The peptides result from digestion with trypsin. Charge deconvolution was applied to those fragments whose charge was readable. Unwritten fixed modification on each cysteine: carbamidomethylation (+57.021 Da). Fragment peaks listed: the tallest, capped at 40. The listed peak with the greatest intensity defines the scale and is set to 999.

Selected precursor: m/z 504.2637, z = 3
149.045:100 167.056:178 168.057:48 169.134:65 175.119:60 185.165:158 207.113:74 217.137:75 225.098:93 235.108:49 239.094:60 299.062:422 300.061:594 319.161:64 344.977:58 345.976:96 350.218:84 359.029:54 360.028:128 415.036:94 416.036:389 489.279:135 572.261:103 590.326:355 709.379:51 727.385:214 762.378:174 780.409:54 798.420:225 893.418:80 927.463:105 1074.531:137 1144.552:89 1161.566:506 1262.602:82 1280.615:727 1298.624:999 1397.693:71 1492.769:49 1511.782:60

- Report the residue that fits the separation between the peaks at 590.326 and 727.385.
  The match is histidine (H): gap 137.059, residue mass 137.059.

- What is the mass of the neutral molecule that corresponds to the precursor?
  1509.769 Da, calculated as (m/z − 1.00728) × 3.

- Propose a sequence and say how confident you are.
  LVHSFEAHTQSVR (confidence 99%)

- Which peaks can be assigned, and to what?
  y_1 at 175.119 | y_4 at 489.279 | y_5 at 590.326 | y_6 at 727.385 | y_7 at 798.420 | y_8 at 927.463 | y_9 at 1074.531 | y_10 at 1161.566 | y_11 at 1298.624 | y_12 at 1397.693 | b_3 at 350.218 | y_6-H2O at 709.379 | y_7-H2O at 780.409 | y_11-H2O at 1280.615 | a_2 at 185.165 | int SF-CO at 207.113 | int HS at 225.098 | int SF at 235.108

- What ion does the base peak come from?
  m/z 1298.624 corresponds to y_11, i.e. the last 11 residues (HSFEAHTQSVR), charge 1+.

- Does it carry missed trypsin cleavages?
  Missed cleavages: none.

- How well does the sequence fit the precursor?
  Compared with the calculated m/z (504.2636), the error amounts to +0.3 ppm.